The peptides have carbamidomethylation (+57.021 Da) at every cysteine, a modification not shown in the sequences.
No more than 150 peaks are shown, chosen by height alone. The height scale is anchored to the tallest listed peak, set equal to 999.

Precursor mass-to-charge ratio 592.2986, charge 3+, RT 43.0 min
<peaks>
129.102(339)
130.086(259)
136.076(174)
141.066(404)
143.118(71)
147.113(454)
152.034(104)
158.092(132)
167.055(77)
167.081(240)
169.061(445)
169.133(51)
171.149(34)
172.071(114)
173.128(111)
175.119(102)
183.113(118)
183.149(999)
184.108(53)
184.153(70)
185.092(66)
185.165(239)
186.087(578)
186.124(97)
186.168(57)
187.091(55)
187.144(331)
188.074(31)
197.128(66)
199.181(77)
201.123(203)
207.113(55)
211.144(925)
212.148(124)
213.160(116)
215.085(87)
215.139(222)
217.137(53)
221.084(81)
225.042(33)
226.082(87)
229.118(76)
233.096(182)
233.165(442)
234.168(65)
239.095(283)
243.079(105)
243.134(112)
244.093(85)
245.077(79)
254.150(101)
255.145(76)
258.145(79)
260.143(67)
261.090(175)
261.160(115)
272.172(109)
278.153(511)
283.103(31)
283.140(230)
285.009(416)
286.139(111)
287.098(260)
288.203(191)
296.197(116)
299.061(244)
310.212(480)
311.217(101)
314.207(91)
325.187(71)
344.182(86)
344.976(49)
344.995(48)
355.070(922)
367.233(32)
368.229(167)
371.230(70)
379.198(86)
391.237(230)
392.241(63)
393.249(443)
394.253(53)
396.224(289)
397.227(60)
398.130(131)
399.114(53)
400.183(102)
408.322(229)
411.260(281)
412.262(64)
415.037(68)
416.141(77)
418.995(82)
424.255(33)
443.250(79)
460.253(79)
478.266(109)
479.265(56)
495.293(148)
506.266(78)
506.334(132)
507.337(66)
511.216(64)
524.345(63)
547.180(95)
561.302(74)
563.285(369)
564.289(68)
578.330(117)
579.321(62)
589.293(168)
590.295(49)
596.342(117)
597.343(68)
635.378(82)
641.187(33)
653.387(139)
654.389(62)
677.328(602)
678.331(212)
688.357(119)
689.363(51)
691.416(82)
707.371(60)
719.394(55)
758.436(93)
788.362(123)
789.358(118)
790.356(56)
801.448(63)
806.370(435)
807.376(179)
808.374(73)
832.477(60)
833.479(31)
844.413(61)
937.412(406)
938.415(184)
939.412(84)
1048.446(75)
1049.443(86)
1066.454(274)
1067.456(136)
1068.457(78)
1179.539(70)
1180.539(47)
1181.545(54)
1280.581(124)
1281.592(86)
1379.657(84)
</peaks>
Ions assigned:
- 147.113: y1 +K
- 278.153: y2 +M
- 391.237: y3 +I
- 506.266: y4 +D
- 563.285: y5 +G
- 677.328: y6 +N
- 806.370: y7 +E
- 937.412: y8 +M
- 1066.454: y9 +E
- 1179.539: y10 +I
- 1280.581: y11 +T
- 1379.657: y12 +V
- 186.087: b2 +AN
- 283.140: b3 +P
- 396.224: b4 +I
- 495.293: b5 +V
- 596.342: b6 +T
- 129.102: y1-H2O
- 130.086: y1-NH3
- 260.143: y2-H2O
- 788.362: y7-H2O
- 1048.446: y9-H2O
- 169.061: b2-NH3
- 379.198: b4-NH3
- 478.266: b5-NH3
- 578.330: b6-H2O
- 691.416: b7-H2O
- 158.092: a2
- 255.145: a3
- 368.229: a4
- 286.139: internal GDI
- 287.098: internal NGD
- 296.197: internal IVT-H2O
- 310.212: internal PIV
- 314.207: internal IVT
- 325.187: internal NPI
- 344.182: internal TIE
- 400.183: internal NGDI
- 411.260: internal PIVT
- 416.141: internal ENGD
- 424.255: internal NPIV
- 443.250: internal VTIE
- 524.345: internal PIVTI
- 653.387: internal PIVTIE
- 187.091: b2 isotope
- 311.217: internal PIV isotope
- 392.241: y3 isotope
- 397.227: b4 isotope
- 412.262: internal PIVT isotope
- 479.265: b5-NH3 isotope
- 564.289: y5 isotope
- 597.343: b6 isotope
- 654.389: internal PIVTIE isotope
- 678.331: y6 isotope
- 789.358: y7-H2O isotope
- 790.356: y7-H2O 2nd isotope
- 807.376: y7 isotope
- 808.374: y7 2nd isotope
- 938.415: y8 isotope
- 939.412: y8 2nd isotope
- 1049.443: y9-H2O isotope
- 1067.456: y9 isotope
- 1068.457: y9 2nd isotope
- 1180.539: y10 isotope
- 1181.545: y10 2nd isotope
- 1281.592: y11 isotope
Proposed sequence: ANPIVTIEMENGDIMK
Estimated confidence: confident
Mods: none
Molecular formula: C75H127N19O26S2
Theoretical neutral mass: 1773.8641 Da
Error: +5.6 ppm
Intensity explained: 47%
Backbone bonds with an ion: 14 of 15
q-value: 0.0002
Source protein: Peptidyl-prolyl cis-trans isomerase (ppiB, C7G6M5)
Position in protein: 2-17
Taxon: Roseburia intestinalis
Neutral mass: 1773.874 Da
Residues the ladder does not order: A1-N2

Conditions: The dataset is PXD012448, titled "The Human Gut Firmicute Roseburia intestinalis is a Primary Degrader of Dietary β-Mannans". The biological material was derived from Roseburia intestinalis L1-82. The study asks how the gut Firmicute Roseburia intestinalis degrades dietary β-mannans. Cultures grown on YCFA with glucose or acetylated galactoglucomannan (AcGGM) as sole carbon source were compared by label-free proteomics of gel-fractionated proteins. Mid-exponential cultures; bead-beating lysis, TCA precipitation, SDS-PAGE cut into five slices, in-gel tryptic digestion, C18 ZipTip desalting; nanoLC-MS/MS on Q Exactive; MaxQuant label-free quantification. Recorded for this sample: strain: L1-82; genome: PRJNA30005; medium: YCFA with 0.5% acetylated galactoglucomannan; time: mid-exponential phase. Proteolytic enzyme: trypsin. Precursors were fragmented using HCD; instrument: Q Exactive.